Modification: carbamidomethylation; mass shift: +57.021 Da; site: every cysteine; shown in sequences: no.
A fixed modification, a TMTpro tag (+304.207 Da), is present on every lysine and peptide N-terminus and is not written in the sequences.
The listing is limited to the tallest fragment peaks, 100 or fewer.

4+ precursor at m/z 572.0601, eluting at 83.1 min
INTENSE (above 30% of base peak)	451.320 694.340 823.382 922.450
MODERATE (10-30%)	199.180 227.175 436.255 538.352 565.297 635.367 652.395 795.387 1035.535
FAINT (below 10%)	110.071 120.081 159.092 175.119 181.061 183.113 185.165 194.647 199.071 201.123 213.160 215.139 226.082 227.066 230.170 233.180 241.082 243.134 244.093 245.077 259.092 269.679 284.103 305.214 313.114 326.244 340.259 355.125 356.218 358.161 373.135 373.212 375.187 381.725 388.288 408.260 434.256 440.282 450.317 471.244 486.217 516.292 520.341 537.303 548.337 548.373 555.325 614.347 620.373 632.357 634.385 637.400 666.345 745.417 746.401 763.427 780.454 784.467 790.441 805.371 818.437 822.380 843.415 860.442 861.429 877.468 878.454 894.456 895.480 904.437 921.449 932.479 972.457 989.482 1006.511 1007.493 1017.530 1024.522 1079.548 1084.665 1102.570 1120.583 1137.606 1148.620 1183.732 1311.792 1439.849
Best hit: MEEEVLLLEDQNSK [firm, 99%]
Modified residues: only the fixed ones; Elemental formula: C86[13C]14H167N19[15N]4O34S; Mass error: -0.2 ppm; Explained intensity: 80%; Protein: Myosin-10 (Myh10, Q9JLT0); Protein's organism: Rattus norvegicus; Precursor neutral mass: 2284.211 Da; Order not fixed by the main ion series: none
Fragment ions: 185.165 (VL-CO internal) | 199.180 (LL-CO internal) | 213.160 (VL internal) | 215.139 (LE-CO internal) | 227.066 (ED-H2O internal) | 227.175 (LL internal) | 241.082 (EE-H2O internal) | 243.134 (LE internal) | 244.093 (DQ internal) | 245.077 (ED internal) | 259.092 (EE internal) | 269.679 (y2^2) | 305.214 (intact tag) | 326.244 (VLL internal) | 340.259 (LLL internal) | 355.125 (EDQ-H2O internal) | 356.218 (LLE internal) | 358.161 (EEV internal) | 373.135 (EDQ internal) | 381.725 (y4-H2O^2) | 408.260 (a1) | 436.255 (b1) | 451.320 (y1) | 471.244 (EEVL internal) | 486.217 (LEDQ internal) | 520.341 (y2-H2O) | 537.303 (a2) | 538.352 (y2) | 565.297 (b2) | 634.385 (y3-H2O) | 635.367 (y3-NH3) | 652.395 (y3) | 666.345 (a3) | 694.340 (b3) | 763.427 (y4-NH3) | 780.454 (y4) | 795.387 (a4) | 805.371 (b4-H2O) | 823.382 (b4) | 877.468 (y5-H2O) | 878.454 (y5-NH3) | 894.456 (a5) | 895.480 (y5) | 904.437 (b5-H2O) | 922.450 (b5) | 1006.511 (y6-H2O) | 1007.493 (y6-NH3) | 1017.530 (b6-H2O) | 1024.522 (y6) | 1035.535 (b6) | 1120.583 (y7-NH3) | 1137.606 (y7) | 1148.620 (b7)

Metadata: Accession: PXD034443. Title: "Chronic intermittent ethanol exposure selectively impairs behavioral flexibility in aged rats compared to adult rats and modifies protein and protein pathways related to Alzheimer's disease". The sample analysed here came from Rattus norvegicus. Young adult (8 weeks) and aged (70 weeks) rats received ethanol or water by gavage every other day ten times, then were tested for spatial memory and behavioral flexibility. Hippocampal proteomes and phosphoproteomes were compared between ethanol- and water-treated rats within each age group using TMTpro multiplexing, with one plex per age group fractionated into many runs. Sample conditions: material: hippocampus; time: young adult (8 weeks old at start); tmt mix: ethanol gavage and water gavage rats; fraction: 13. Digestion was done with trypsin. The instrument used was Q Exactive HF.